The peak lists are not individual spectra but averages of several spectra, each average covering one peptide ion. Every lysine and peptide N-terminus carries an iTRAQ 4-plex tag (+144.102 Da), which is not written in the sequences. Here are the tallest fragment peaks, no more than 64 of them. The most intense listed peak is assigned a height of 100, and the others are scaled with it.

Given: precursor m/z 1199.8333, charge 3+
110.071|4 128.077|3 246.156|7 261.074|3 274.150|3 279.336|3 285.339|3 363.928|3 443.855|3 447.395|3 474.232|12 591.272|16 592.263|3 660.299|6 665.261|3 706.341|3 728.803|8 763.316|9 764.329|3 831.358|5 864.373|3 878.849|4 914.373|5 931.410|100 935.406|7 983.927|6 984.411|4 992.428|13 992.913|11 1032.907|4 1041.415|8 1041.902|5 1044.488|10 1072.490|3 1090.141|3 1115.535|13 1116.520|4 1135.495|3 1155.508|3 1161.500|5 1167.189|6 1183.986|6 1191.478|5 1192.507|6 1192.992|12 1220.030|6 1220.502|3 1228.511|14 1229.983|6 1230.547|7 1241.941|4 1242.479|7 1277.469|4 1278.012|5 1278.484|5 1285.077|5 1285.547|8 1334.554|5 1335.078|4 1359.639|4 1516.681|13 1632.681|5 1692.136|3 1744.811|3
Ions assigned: 931.410 [y9] | 591.272 [y5] | 1228.511 [b23-H3PO4^2] | 1516.681 [y15] | 992.428 [b18-H3PO4^2] | 1115.535 [y11] | 1192.992 [b22-H3PO4^2] | 474.232 [b3] | 992.913 [b18-H3PO4^2 iso1] | 1044.488 [y10] | 763.316 [y7] | 728.803 [b13^2] | 1041.415 [b18^2] | 1230.547 [y12] | 246.156 [y2] | 660.299 [b5] | 1167.189 [precursor-H3PO4^3] | 1041.902 [b18^2 iso1] | 831.358 [b7] | 1285.077 [b24-H3PO4^2] | 914.373 [b8-H2O] | 1191.478 [b11] | 1116.520 [y11 iso1] | 1335.078 [y26-H3PO4^2] | 1032.907 [b18-NH3^2] | 110.071 [H immonium] | 1277.469 [b23^2] | 1744.811 [y17] | 1135.495 [y21^2] | 864.373 [y17-NH3^2] | 274.150 [b1] | 764.329 [y7 iso1]
First choice: EAEGEGNTGSDHQS[Phospho]TELDGTQDAIPAGDESEAR (prob. 65%); EAEGEGNTGSDHQST[Phospho]ELDGTQDAIPAGDESEAR (prob. 30%)
The site of the modification is ambiguous.

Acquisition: Species sampled: Mus musculus. Precursors were fragmented using HCD.